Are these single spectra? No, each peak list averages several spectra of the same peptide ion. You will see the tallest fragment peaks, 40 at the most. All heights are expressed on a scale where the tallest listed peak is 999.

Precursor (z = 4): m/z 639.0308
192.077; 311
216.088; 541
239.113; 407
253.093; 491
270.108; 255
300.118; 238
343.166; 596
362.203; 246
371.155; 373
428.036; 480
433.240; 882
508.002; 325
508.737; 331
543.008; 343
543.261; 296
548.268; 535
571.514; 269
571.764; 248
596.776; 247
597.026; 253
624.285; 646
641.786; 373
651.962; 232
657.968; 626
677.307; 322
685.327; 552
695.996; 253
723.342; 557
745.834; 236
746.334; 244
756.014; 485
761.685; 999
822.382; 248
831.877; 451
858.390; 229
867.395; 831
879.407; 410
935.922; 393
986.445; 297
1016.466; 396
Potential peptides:
#1 AT(ph)DTLTHATAHAHEHGHHDAGGTK: 60%
#2 ATDT(ph)LTHATAHAHEHGHHDAGGTK: 30%
Too few site-determining ions to place the modification firmly.
Protein match: Cytochrome bo(3) ubiquinol oxidase subunit 3 (cyoC, P0ABJ3); Protein's organism: Escherichia coli
Identified fragments, assuming the first: 362.20 -> y4 | 433.24 -> y5 | 548.27 -> y6 | 685.33 -> y7 | 343.17 -> y7^2 | 822.38 -> y8 | 879.41 -> y9 | 1016.47 -> y10 | 508.74 -> y10^2 | 641.79 -> y12^2 | 677.31 -> y13^2 | 745.83 -> y14^2 | 831.88 -> y16^2 | 867.40 -> y17^2 | 935.92 -> y18^2 | 624.29 -> y18^3 | 986.45 -> y19^2 | 657.97 -> y19^3 | 858.39 -> y17-H2O^2 | 270.11 -> b3-H3PO4 | 371.16 -> b4-H3PO4 | 239.11 -> internal TH | 253.09 -> internal HD | 746.33 -> y14^2 M+1

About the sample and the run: The sample is from Escherichia coli. Fragmentation = HCD.